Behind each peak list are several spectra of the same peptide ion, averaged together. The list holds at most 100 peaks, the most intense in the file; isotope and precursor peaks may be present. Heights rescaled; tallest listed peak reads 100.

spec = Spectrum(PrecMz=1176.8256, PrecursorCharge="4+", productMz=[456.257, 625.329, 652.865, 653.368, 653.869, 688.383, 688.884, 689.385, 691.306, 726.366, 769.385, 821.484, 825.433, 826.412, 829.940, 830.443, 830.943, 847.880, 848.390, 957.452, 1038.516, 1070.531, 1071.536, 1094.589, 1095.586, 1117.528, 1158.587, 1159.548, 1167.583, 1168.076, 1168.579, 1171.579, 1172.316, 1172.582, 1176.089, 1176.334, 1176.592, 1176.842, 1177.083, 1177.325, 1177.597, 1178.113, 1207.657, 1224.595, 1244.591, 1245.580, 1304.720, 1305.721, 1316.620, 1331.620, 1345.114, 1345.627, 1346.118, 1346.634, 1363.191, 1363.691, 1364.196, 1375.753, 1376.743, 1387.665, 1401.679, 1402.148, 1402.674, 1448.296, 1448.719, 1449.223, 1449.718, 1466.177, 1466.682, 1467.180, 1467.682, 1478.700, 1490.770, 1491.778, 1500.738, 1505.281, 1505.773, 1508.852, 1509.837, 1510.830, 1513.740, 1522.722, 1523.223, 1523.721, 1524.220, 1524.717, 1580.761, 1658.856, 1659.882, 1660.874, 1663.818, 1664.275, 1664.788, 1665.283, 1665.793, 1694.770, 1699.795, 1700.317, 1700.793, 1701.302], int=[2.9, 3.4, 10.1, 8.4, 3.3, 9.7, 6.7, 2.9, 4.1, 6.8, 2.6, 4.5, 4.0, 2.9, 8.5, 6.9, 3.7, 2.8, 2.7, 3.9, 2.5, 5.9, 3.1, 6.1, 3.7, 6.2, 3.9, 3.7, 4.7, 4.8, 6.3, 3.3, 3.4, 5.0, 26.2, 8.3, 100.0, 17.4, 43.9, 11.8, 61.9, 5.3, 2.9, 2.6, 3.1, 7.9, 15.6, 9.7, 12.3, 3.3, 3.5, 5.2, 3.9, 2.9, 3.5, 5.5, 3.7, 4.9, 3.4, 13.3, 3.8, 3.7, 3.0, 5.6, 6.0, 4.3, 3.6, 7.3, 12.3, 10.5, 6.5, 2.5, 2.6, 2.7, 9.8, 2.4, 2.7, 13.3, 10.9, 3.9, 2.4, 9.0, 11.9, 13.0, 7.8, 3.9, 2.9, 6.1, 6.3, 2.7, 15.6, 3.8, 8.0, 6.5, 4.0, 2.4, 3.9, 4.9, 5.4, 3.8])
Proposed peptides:
* LRGEPSEGM(ox)LC(cam)SFSELGISDDHSGIIELPADAPIGTDIREYLK 0.90
PTMs: oxidation on M9 and carbamidomethylation on C11
Theoretical neutral mass: 4703.2735 Da
Explained intensity: 22%
Cleavages seen: 11 of 42
From protein: Phenylalanine--tRNA ligase beta subunit (pheT, P07395)
Protein positions: 110-152
Protein's organism: Escherichia coli
Ion assignments:
456.26  b4+
652.87  y11++
653.37  y11++ isotope
653.87  y11++ 2nd isotope
688.38  y12++
688.88  y12++ isotope
689.39  y12++ 2nd isotope
769.39  b7+
821.48  y6+
826.41  b8+
829.94  y15++
830.44  y15++ isotope
830.94  y15++ 2nd isotope
1094.59  y9+
1095.59  y9+ isotope
1172.32  prec-H2O++++
1172.58  prec-NH3++++
1207.66  y10+
1304.72  y11+
1305.72  y11+ isotope
1363.19  y25++
1363.69  y25++ isotope
1364.20  y25++ 2nd isotope
1375.75  y12+
1376.74  y12+ isotope
1490.77  y13+
1491.78  y13+ isotope
1658.86  y15+
1659.88  y15+ isotope
1660.87  y15+ 2nd isotope
1700.79  b32++
1701.30  b32++ isotope

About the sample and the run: The sample comes from Escherichia coli. The method of fragmentation was HCD.